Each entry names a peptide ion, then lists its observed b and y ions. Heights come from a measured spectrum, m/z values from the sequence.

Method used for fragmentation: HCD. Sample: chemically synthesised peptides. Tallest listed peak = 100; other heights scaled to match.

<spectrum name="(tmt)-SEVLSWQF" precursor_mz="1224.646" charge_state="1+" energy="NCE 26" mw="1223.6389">
<mz_array>446.245 545.313 658.397 745.429 931.509 1059.567</mz_array>
<intensity_array>18 46 84 85 54 100</intensity_array>
<ann>"b2" "b3" "b4" "b5" "b6" "b7"</ann>
</spectrum>

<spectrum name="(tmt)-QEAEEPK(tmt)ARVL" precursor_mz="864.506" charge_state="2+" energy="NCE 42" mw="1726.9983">
<mz_array>231.170 358.229 387.271 456.813 458.309 487.271 521.335 558.308 621.374 635.856 671.374 687.351 749.425 798.959 816.394 912.619 913.446 1041.662 1170.704 1241.741 1370.784</mz_array>
<intensity_array>10 79 12 13 13 66 8 25 7 12 6 46 12 4 49 100 4 24 11 28 18</intensity_array>
<ann>"y2" "b1" "y3" "y6++" "y4" "b2" "y7++" "b3" "y9++" "b7++" "b8++" "b4" "b9++" "b10++" "b5" "y6" "b6" "y7" "y8" "y9" "y10"</ann>
</spectrum>

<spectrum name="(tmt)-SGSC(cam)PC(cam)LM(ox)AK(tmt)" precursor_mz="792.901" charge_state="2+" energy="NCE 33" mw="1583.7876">
<mz_array>317.202 376.276 447.313 461.256 621.286 878.370 964.516 991.454</mz_array>
<intensity_array>29 57 57 29 100 29 29 29</intensity_array>
<ann>"b1" "y1" "y2" "b3" "b4" "b6" "y6" "b7"</ann>
</spectrum>

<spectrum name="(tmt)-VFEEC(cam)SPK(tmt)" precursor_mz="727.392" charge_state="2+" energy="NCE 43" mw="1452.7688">
<mz_array>329.239 376.276 473.328 476.307 560.361 605.350 720.391 734.392 849.434 894.423 978.476 981.455 1125.545</mz_array>
<intensity_array>100 31 84 27 14 29 12 19 6 12 4 6 4</intensity_array>
<ann>"b1" "y1" "y2" "b2" "y3" "b3" "y4" "b4" "y5" "b5" "y6" "b6" "y7"</ann>
</spectrum>

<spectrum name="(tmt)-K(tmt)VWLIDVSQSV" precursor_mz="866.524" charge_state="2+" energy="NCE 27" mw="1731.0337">
<mz_array>205.118 333.177 420.209 549.876 587.428 607.389 634.304 656.923 700.439 764.469 807.985 872.576 985.660 1098.744 1213.771 1312.839 1399.871</mz_array>
<intensity_array>5 9 10 32 8 100 7 87 44 94 91 8 9 14 12 14 13</intensity_array>
<ann>"y2" "y3" "y4" "b5++" "b1" "b6++" "y6" "b7++" "b8++" "b9++" "b10++" "b3" "b4" "b5" "b6" "b7" "b8"</ann>
</spectrum>

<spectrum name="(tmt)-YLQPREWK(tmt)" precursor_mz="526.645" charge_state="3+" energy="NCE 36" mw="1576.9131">
<mz_array>281.681 376.276 393.234 444.269 472.779 506.318 508.790 536.809 562.355 593.351 601.830 634.376 691.398 731.429 944.552</mz_array>
<intensity_array>2 75 57 31 25 77 18 8 75 41 8 100 62 5 7</intensity_array>
<ann>"y2++" "y1" "b1" "b5++" "y5++" "b2" "b6++" "y6++" "y2" "y7++" "b7++" "b3" "y3" "b4" "y5"</ann>
</spectrum>

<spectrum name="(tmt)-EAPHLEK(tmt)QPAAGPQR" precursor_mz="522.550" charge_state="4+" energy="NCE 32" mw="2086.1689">
<mz_array>175.119 332.684 348.693 359.213 389.226 400.230 421.920 430.250 453.748 457.252 464.606 475.279 496.957 520.636 520.965 527.303 528.289 544.315 553.316 563.323 576.995 591.351 599.326 632.377 638.360 655.873 664.362 696.379 712.415 777.446 780.944 815.969 824.437 844.480 906.488</mz_array>
<intensity_array>8 73 15 4 16 4 36 31 18 12 100 4 8 21 19 23 28 8 3 10 1 27 14 8 5 58 18 77 64 1 7 2 7 1 1</intensity_array>
<ann>"y1" "b4++" "y7++" "b1" "b5++" "y3" "b7+++" "b2" "b6++" "y4" "b8+++" "y11+++" "b9+++" "b10+++" "y12+++" "b3" "y5" "b11+++" "y13+++" "b12+++" "y14+++" "y9++" "y6" "b7++" "b14+++" "y10++" "b4" "y7" "y11++" "b5" "y12++" "b11++" "y8" "b12++" "b6"</ann>
</spectrum>

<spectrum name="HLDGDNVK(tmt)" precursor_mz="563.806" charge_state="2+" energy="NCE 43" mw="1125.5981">
<mz_array>251.150 366.177 376.276 475.344 589.387 761.435 876.462 989.547</mz_array>
<intensity_array>100 9 93 18 49 36 50 15</intensity_array>
<ann>"b2" "b3" "y1" "y2" "y3" "y5" "y6" "y7"</ann>
</spectrum>

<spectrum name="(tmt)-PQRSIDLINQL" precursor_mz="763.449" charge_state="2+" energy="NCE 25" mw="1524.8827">
<mz_array>260.160 374.203 463.766 487.287 520.309 576.851 600.372 633.872 697.901 698.415 811.499 926.526 1039.610 1152.694 1266.737</mz_array>
<intensity_array>10 28 40 4 18 24 16 29 100 82 7 30 13 33 7</intensity_array>
<ann>"y2" "y3" "b6++" "y4" "b7++" "b8++" "y5" "b9++" "b10++" "b4" "b5" "b6" "b7" "b8" "b9"</ann>
</spectrum>

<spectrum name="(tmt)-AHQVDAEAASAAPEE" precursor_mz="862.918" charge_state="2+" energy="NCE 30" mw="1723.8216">
<mz_array>277.103 374.156 438.266 445.193 490.754 526.272 561.791 566.325 605.307 640.825 665.393 676.344 780.420 851.457 980.500 1051.537 1122.574 1209.606 1280.643 1351.680</mz_array>
<intensity_array>5 100 3 15 22 45 31 4 15 4 5 5 7 3 7 6 7 4 8 23</intensity_array>
<ann>"y2" "y3" "b2" "y4" "b7++" "b8++" "b9++" "b3" "b10++" "b11++" "b4" "b12++" "b5" "b6" "b7" "b8" "b9" "b10" "b11" "b12"</ann>
</spectrum>

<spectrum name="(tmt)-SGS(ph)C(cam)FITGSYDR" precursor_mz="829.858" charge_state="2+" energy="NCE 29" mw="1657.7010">
<mz_array>175.119 290.146 317.202 374.224 453.209 540.241 541.222 597.263 698.310 811.394 848.321 958.463 961.405 1118.494</mz_array>
<intensity_array>100 8 29 13 5 8 4 20 28 16 10 10 8 26</intensity_array>
<ann>"y1" "y2" "b1" "b2" "y3" "y4" "b3" "y5" "y6" "y7" "b5" "y8" "b6" "y9"</ann>
</spectrum>

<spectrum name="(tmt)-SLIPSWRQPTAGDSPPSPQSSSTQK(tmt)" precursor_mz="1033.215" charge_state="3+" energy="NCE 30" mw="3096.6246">
<mz_array>317.202 376.276 430.286 504.334 535.321 543.370 546.298 599.351 605.382 686.867 692.414 698.401 727.455 730.383 733.919 762.430 779.446 819.944 863.460 866.478 911.986 1004.029 1091.589 1116.584 1178.621 1275.674 1278.138 1334.680 1361.685 1372.727 1391.222 1459.759 1638.880</mz_array>
<intensity_array>6 9 15 3 6 38 6 4 3 24 4 3 2 3 2 2 6 100 16 6 4 14 20 5 2 10 34 4 3 11 3 28 4</intensity_array>
<ann>"b1" "y1" "b2" "y2" "b7++" "b3" "y8++" "b8++" "y3" "y11++" "y4" "b10++" "b5" "y12++" "b11++" "b12++" "y5" "b13++" "b14++" "y6" "b15++" "b17++" "y8" "b19++" "y9" "y10" "y22++" "y23++" "b24++" "y11" "y24++" "y12" "b13"</ann>
</spectrum>